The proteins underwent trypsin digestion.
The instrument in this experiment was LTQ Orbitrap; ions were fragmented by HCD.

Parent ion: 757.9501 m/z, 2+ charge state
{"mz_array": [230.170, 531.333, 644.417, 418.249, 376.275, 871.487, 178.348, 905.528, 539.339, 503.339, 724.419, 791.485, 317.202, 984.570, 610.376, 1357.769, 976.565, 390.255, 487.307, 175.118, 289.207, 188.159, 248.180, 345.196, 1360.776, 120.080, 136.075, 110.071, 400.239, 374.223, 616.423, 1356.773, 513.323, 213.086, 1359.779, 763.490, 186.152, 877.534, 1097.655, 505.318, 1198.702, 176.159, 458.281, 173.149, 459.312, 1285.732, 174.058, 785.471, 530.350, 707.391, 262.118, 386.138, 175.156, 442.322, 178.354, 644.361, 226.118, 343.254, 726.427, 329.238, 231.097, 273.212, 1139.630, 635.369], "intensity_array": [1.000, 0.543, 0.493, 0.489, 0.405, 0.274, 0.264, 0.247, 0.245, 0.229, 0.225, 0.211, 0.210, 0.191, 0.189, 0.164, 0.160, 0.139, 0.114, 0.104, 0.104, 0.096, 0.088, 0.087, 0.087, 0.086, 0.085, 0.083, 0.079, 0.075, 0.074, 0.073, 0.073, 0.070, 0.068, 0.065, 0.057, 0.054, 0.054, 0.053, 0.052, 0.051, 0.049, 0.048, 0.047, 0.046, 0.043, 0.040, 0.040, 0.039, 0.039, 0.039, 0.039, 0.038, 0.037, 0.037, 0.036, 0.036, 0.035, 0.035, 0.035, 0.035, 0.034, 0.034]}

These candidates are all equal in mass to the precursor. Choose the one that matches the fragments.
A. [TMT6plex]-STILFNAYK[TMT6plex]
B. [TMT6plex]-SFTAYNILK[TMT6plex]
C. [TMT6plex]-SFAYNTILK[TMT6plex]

Choice A, [TMT6plex]-STILFNAYK[TMT6plex]. b and y ion matches: 16 for A, 4 for B and 4 for C.

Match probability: 0.99
Peak labels:
| m/z | ion |
|---|---|
| 120.080 | immonium F |
| 136.075 | immonium Y |
| 230.170 | cleaved tag |
| 262.118 | internal-FN |
| 289.207 | a1 |
| 317.202 | b1 |
| 376.275 | y1 |
| 390.255 | a2 |
| 400.239 | b2-18 |
| 418.249 | b2 |
| 503.339 | a3 |
| 513.323 | b3-18 |
| 531.333 | b3 |
| 539.339 | y2 |
| 610.376 | y3 |
| 616.423 | a4 |
| 644.417 | b4 |
| 707.391 | y4-17 |
| 724.419 | y4 |
| 763.490 | a5 |
| 791.485 | b5 |
| 871.487 | y5 |
| 877.534 | a6 |
| 905.528 | b6 |
| 976.565 | b7 |
| 984.570 | y6 |
| 1097.655 | y7 |
| 1139.630 | b8 |
| 1198.702 | y8 |